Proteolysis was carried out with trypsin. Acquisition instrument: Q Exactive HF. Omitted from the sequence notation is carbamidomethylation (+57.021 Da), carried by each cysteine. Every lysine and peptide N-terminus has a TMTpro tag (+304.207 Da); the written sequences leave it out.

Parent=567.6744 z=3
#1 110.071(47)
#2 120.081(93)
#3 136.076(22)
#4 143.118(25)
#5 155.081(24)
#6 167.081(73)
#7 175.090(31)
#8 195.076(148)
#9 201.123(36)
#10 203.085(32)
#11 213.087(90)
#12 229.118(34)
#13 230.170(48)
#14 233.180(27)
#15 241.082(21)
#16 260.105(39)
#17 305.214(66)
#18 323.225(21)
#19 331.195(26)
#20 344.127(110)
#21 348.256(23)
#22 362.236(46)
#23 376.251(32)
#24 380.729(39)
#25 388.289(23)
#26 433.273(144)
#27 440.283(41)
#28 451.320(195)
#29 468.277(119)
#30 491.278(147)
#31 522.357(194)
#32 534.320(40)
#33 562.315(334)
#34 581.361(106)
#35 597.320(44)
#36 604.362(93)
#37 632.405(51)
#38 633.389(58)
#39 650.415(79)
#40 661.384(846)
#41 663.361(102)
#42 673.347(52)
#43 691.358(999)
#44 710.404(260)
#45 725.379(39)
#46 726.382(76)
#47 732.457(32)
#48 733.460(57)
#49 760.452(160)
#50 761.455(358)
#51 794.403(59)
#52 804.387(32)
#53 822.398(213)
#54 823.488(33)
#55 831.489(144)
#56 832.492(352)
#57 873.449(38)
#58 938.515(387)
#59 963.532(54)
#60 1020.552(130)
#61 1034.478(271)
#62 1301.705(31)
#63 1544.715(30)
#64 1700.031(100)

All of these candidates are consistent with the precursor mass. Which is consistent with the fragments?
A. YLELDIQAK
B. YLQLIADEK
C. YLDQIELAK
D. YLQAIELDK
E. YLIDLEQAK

A - YLELDIQAK.

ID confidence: 0.99
Ion assignments:
451.32 y1
522.36 y2
650.42 y3
468.28 b1
581.36 b2
710.40 b3
823.49 b4
938.52 b5
632.41 y3-H2O
633.39 y3-NH3
440.28 a1
136.08 immonium Y
305.21 intact tag